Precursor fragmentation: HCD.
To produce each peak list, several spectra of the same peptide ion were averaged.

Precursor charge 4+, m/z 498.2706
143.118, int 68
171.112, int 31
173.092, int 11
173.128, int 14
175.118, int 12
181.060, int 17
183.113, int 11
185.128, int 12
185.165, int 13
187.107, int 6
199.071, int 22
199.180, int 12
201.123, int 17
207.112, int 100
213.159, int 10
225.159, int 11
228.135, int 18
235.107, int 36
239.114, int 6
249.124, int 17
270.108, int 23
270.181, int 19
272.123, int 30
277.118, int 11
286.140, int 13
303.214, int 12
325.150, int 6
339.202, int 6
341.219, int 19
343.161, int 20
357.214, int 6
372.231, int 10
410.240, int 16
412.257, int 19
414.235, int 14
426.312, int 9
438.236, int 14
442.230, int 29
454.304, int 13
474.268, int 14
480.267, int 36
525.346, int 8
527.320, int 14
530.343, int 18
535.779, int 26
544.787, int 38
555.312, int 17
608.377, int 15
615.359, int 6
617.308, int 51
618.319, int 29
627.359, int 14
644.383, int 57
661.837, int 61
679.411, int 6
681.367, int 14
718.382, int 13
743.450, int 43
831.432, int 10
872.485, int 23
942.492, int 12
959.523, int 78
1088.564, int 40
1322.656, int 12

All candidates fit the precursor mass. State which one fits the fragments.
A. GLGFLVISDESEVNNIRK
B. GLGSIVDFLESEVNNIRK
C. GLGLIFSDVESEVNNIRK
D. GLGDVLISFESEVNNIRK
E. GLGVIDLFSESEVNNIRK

The answer is GLGDVLISFESEVNNIRK, option D.

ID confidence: 99%
Interpreted peaks: 207.112 = SF-CO internal, 959.523 = y8, 143.118 = a2, 661.837 = y11++, 644.383 = y5, 743.450 = y6, 1088.564 = y9, 544.787 = y9++, 235.107 = SF internal, 480.267 = y8++, 171.112 = b2, 272.123 = GDV internal, 618.319 = y10++, 442.230 = b5, 535.779 = y9-H2O++, 872.485 = y7, 343.161 = b4, 530.343 = y4, 228.135 = b3, 555.312 = b6, 201.123 = IS internal, 249.124 = FE-CO internal, 627.359 = y5-NH3, 414.235 = a5, 527.320 = a6, 173.128 = IS-CO internal, 185.165 = VL-CO internal, 718.382 = y12++, 286.140 = LGD internal, 942.492 = y8-NH3, 1322.656 = y11, 303.214 = y2, 277.118 = FE internal, 183.113 = IS-H2O internal, 372.231 = y6++, 213.159 = VL internal, 325.150 = b4-H2O